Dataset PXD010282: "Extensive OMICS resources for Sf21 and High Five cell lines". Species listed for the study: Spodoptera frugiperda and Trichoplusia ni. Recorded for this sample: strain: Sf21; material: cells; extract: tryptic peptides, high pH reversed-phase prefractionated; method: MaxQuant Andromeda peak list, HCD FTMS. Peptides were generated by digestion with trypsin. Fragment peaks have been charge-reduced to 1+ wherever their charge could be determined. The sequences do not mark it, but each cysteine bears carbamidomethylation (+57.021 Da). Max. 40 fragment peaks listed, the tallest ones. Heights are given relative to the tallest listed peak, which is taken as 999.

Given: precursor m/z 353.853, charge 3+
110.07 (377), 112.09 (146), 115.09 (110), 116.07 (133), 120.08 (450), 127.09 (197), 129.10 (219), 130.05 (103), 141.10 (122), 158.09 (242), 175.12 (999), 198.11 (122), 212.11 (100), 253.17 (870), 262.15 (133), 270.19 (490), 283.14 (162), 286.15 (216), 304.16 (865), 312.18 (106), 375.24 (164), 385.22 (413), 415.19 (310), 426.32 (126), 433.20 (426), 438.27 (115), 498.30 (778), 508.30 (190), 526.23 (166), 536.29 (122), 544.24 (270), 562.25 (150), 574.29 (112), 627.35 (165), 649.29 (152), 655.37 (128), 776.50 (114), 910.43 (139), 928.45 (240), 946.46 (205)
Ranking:
#1 LRLDEEER: 0.99
Molecular formula: C43H74N14O17 | Intensity explained: 66% | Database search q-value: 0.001 | Measured neutral mass: 1058.537 Da
Fragment matches: y1 at 175.12, b2-NH3 at 253.17, y2 at 304.16, b4 at 498.30, b2 at 270.19, y3 at 433.20, internal RLD at 385.22, y3-H2O at 415.19, y4-H2O at 544.24, y1-NH3 at 158.09, y7-H2O at 928.45, y2-H2O at 286.15, y7 at 946.46, b2-NH3(2+) at 127.09, b5 at 627.35, y4 at 562.25, immonium R-NH3 at 112.09